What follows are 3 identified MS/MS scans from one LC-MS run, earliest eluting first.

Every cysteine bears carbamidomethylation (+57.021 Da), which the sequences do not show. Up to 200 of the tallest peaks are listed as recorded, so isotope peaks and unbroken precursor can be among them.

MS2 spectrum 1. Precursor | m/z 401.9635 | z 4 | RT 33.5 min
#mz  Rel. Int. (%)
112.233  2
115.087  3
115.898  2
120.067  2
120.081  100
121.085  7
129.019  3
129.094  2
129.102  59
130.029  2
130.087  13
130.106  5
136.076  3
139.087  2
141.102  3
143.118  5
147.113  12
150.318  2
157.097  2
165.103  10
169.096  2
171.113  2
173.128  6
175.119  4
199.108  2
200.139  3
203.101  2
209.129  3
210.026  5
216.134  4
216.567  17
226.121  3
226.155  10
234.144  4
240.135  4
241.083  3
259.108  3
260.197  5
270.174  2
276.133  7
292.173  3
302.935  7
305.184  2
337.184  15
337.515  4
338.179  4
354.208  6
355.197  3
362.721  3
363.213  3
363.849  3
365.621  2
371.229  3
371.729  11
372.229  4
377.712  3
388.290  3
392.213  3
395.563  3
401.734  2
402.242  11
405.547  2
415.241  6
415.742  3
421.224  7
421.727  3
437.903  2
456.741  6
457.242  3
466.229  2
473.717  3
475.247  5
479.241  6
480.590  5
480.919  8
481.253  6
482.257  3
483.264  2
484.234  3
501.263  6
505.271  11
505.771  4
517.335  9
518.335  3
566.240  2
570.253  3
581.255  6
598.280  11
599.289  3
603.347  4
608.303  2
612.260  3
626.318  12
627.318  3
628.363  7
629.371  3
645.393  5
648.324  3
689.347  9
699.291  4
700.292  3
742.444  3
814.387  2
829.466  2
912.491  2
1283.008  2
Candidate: FQEAKGDSPQEKLK (confidence 0.99)
Identified fragments: immonium F 120.081, immonium F iso1 121.085, y1-H2O 129.102, y1-NH3 130.087, y1-H2O iso1 130.106, y1 147.113, b2-NH3 259.108, y2 260.197, b2 276.133, y6-H2O^2 362.721, y6-NH3^2 363.213, internal EKL 371.229, y6^2 371.729, y6^2 iso1 372.229, y3 388.290, y7^2 415.241, y7^2 iso1 415.742, internal QEAK 457.242, y9^2 501.263, y4 517.335, y4 iso1 518.335, y5-NH3 628.363, y5-NH3 iso1 629.371, y5 645.393, y6 742.444, y7 829.466

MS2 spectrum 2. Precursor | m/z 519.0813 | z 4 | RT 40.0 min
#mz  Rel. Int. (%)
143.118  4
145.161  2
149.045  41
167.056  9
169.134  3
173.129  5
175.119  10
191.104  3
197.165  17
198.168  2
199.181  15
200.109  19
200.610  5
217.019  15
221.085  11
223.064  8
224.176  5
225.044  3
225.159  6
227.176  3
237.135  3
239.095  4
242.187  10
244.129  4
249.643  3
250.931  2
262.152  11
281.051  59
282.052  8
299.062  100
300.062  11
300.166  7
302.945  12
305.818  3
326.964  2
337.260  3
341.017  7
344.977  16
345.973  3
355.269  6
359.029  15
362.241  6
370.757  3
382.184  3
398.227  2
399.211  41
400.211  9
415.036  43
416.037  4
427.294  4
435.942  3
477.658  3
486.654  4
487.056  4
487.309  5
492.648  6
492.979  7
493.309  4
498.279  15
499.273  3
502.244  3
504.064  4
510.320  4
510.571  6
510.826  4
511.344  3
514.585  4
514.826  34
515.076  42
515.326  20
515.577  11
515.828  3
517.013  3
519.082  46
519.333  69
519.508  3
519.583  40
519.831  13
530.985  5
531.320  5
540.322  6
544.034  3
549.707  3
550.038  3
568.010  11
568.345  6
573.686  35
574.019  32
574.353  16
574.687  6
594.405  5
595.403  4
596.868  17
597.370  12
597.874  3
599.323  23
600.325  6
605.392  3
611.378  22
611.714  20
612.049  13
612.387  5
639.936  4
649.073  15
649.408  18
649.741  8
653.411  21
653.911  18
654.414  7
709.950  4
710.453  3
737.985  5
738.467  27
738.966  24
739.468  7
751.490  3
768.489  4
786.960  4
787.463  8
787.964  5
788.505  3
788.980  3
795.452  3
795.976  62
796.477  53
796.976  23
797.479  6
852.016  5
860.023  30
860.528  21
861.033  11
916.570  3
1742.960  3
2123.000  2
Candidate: KLIKDGLIIRKPVTVHSR (confidence 0.99)
Identified fragments: b3-H2O^2 169.134, y1 175.119, y3-H2O^2 191.104, internal LI-CO 199.181, y3^2 200.109, y3^2 iso1 200.610, b2-H2O 224.176, b2-NH3 225.159, internal LI 227.176, internal VH 237.135, b2 242.187, internal KD 244.129, y4^2 249.643, y2 262.152, y5^2 300.166, b3-H2O 337.260, b3 355.269, y3-NH3 382.184, y7^2 398.227, y3 399.211, y3 iso1 400.211, y11^3 435.942, y17^4 487.056, y17^4 iso1 487.309, y13^3 492.648, y13^3 iso1 492.979, y13^3 iso2 493.309, y4 498.279, precursor-H2O^4 514.585, precursor-NH3^4 514.826, precursor-NH3^4 iso1 515.076, precursor-NH3^4 iso2 515.326, precursor-NH3^4 iso3 515.577, precursor^4 519.082, precursor^4 iso1 519.333, precursor^4 iso2 519.583, precursor^4 iso3 519.831, y14^3 530.985, y9-H2O^2 531.320, y9^2 540.322, y15^3 573.686, y15^3 iso1 574.019, y15^3 iso2 574.353, y15^3 iso3 574.687, y10^2 596.868, y10^2 iso1 597.370, y10^2 iso2 597.874, y5 599.323, y5 iso1 600.325, y16^3 611.378, y16^3 iso1 611.714, y16^3 iso2 612.049, y16^3 iso3 612.387, b11^2 639.936, y17^3 649.073, y17^3 iso1 649.408, y17^3 iso2 649.741, y11^2 653.411, y11^2 iso1 653.911, y11^2 iso2 654.414, y12^2 709.950, y12^2 iso1 710.453, y13^2 738.467, y13^2 iso1 738.966, y13^2 iso2 739.468, y14-NH3^2 787.463, y14-NH3^2 iso1 787.964, y7 795.452, y14^2 795.976, y14^2 iso1 796.477, y14^2 iso2 796.976, y14^2 iso3 797.479, y15^2 860.023, y15^2 iso1 860.528, y15^2 iso2 861.033, y16^2 916.570

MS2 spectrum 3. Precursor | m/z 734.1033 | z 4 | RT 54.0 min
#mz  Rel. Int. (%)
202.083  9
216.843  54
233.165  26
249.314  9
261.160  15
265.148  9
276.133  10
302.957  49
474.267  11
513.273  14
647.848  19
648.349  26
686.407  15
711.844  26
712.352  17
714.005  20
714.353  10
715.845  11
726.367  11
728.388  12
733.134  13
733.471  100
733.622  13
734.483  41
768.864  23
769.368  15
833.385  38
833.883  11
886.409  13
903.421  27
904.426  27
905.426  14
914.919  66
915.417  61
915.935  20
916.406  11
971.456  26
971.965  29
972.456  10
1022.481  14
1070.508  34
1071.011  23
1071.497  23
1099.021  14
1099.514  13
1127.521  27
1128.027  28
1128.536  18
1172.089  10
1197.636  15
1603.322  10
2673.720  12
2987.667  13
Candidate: IFQGSFGGPTLYENPHYQSPNMHRR (confidence 0.90)
Identified fragments: a2 233.165, b2 261.160, internal FQ 276.133, y11^2 711.844, y11^2 iso1 712.352, y17^3 714.005, y12^2 768.864, y12^2 iso1 769.368, y13^2 833.385, y13^2 iso1 833.883, y14^2 914.919, y14^2 iso1 915.417, y15^2 971.456, y15^2 iso1 971.965, y17^2 1070.508, y17^2 iso1 1071.011, y18^2 1099.021, y18^2 iso1 1099.514, y19^2 1127.521, y19^2 iso1 1128.027, y19^2 iso2 1128.536

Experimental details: Species of origin: Homo sapiens. Conditions of this sample: strain: HEK293; material: cells; extract: FLAG immunoprecipitation. Protease: trypsin. Instrument and fragmentation method: Q Exactive HF, HCD.